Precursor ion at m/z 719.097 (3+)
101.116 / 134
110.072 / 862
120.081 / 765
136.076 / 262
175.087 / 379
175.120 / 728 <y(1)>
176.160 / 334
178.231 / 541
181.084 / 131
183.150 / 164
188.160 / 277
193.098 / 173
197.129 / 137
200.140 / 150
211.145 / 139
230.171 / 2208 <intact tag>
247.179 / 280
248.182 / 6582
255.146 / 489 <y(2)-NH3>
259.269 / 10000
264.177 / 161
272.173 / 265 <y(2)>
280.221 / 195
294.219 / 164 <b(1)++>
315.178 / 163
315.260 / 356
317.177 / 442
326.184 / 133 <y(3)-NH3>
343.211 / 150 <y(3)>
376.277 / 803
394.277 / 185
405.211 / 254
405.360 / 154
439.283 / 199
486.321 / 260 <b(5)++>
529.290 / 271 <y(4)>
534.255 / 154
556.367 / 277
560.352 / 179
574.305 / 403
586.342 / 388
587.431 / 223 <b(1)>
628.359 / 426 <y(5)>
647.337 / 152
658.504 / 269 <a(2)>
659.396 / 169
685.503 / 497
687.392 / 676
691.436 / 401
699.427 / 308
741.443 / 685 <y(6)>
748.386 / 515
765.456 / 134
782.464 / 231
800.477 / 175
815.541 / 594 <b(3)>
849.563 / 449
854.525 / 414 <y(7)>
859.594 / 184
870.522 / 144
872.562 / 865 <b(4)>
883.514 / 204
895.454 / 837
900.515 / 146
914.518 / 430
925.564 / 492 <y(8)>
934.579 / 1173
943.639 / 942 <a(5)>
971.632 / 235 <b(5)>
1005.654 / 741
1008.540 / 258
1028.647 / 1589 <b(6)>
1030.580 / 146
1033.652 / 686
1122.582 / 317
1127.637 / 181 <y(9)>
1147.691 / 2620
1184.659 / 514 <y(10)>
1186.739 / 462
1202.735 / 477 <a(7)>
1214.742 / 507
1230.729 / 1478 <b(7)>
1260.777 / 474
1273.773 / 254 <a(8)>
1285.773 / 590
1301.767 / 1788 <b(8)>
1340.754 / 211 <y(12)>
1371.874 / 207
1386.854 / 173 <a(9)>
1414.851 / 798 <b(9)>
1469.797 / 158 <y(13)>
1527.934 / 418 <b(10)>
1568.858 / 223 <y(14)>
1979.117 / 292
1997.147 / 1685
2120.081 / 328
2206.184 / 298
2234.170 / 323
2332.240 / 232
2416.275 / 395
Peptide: (+229.16)-K(+229.16)VEGVGW(+15.99)AILVWAPR, 90%
Elemental formula: C97[13C]8H165N23[15N]2O23 | Explained intensity: 30% | Backbone bonds with an ion: 14 of 14 | Taxon: Bacillus subtilis

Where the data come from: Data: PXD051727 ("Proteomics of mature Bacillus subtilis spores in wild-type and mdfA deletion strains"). Sample species: Bacillus subtilis PY79. The peptides result from digestion with trypsin. Analysis was carried out on Orbitrap Fusion.